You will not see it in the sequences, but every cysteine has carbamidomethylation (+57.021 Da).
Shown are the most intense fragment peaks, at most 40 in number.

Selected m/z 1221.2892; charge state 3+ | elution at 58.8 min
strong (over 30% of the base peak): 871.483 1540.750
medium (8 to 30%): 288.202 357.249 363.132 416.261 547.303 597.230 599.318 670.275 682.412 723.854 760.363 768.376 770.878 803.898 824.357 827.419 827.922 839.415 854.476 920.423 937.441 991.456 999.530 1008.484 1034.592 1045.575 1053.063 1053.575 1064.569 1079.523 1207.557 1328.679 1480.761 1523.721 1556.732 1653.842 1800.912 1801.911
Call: M[Oxidation]SQYANLLAAQGSIAAALAFLPDNTNQPNIMQLR
Confidence in the match: strong, 90%
Modifications: oxidation on M1
Molecular formula: C159H257N45O50S2
Theoretical neutral mass: 3660.8392 Da
Mass error: +1.8 ppm
Matched intensity: 66%
Measured neutral mass: 3660.846 Da
Marked peaks: y2 at 288.202, b3 at 363.132, y3 at 416.261, y4 at 547.303, b5 at 597.230, y10-NH3 2+ at 599.318, int PDNTNQ at 670.275, b7-CH4SO at 760.363, y13 2+ at 770.878, b7 at 824.357, y14 2+ at 827.419, y14 2+ 13C at 827.922, y7 at 871.483, b8-NH3 at 920.423, b8 at 937.441, b9-NH3 at 991.456, y8 at 999.530, b9 at 1008.484, b10 at 1079.523, b11 at 1207.557, y11 at 1328.679, y13-NH3 at 1523.721, y13 at 1540.750, y14 at 1653.842, y15 at 1800.912, y15 13C at 1801.911

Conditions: Source species: Homo sapiens. The enzyme used for digestion was trypsin. The fragments were produced by HCD.